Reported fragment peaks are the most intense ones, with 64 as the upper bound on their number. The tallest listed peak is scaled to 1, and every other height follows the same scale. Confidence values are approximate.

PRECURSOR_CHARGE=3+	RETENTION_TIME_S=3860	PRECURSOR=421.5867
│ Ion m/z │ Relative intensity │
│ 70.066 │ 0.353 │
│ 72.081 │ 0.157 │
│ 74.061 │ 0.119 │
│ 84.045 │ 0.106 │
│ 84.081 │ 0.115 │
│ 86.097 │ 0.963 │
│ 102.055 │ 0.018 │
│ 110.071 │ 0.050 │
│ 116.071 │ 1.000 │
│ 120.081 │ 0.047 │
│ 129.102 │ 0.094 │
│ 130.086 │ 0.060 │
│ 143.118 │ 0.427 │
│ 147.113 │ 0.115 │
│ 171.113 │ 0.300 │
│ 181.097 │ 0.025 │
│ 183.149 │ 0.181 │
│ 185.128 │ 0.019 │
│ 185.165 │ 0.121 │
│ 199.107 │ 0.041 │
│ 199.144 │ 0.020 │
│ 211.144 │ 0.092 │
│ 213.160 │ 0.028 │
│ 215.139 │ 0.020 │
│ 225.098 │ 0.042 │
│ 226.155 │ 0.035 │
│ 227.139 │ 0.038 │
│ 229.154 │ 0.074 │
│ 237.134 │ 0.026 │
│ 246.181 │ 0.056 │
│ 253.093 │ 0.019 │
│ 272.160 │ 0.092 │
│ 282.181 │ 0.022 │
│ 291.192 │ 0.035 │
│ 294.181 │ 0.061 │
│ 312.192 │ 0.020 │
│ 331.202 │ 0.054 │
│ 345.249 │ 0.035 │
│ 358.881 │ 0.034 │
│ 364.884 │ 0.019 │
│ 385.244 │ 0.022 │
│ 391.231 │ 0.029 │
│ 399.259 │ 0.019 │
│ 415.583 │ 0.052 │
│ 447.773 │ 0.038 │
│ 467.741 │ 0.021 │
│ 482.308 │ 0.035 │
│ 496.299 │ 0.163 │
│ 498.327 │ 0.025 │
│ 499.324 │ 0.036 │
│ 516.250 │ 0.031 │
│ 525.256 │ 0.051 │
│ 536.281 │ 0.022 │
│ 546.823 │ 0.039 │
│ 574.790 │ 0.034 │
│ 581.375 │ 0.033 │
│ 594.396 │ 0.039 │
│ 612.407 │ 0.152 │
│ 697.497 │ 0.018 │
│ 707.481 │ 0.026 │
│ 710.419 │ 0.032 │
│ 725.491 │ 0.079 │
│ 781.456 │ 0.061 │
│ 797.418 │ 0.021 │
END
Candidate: GLTPLAEVHVVK - almost certain
PTMs: none
Calculated monoisotopic mass: 1261.7394 Da
Precursor error: -0.9 ppm
Intensity explained: 67%
Bonds covered: 10 of 11
Source protein: Uncharacterized protein (CNAG_04801, J9W087)
Taxon: Cryptococcus neoformans
Measured neutral mass: 1261.738 Da
Residues whose order the peaks leave open: G1-L2
Fragment matches: 70.07 = immonium P; 72.08 = immonium V; 74.06 = y1 2+; 84.05 = immonium E-H2O; 84.08 = immonium K-NH3; 86.10 = immonium L/I; 102.06 = immonium E; 110.07 = immonium H; 129.10 = y1-H2O; 130.09 = y1-NH3; 143.12 = a2; 147.11 = y1; 171.11 = b2; 181.10 = int(TP-H2O); 183.15 = int(PL-CO); 185.13 = int(LA); 199.11 = int(TP); 199.14 = int(VV); 211.14 = int(PL); 215.14 = int(LT); 229.15 = y2-NH3; 237.13 = int(VH); 246.18 = y2; 272.16 = b3; 282.18 = int(PLA); 291.19 = y5 2+; 294.18 = int(LTP-H2O); 312.19 = int(LTP); 331.20 = y9 3+; 345.25 = y3; 364.88 = y10 3+; 391.23 = y7 2+; 415.58 = precursor-H2O 3+; 447.77 = y8 2+; 482.31 = y4; 496.30 = y9 2+; 546.82 = y10 2+; 581.38 = y5; 710.42 = y6

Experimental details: The material is from Cryptococcus neoformans VNI. The study asks how combined iron and copper exposure changes the cytoplasmic proteome of two clinical isolates of Cryptococcus neoformans var. grubii VNI with high and low pathogenicity. Each isolate was grown in minimal medium with or without 50 µM iron plus 500 µM copper, in four biological replicates, and the conditions were compared by label-free quantitative proteomics. The peptides result from digestion with trypsin. The instrument in this experiment was Q Exactive HF.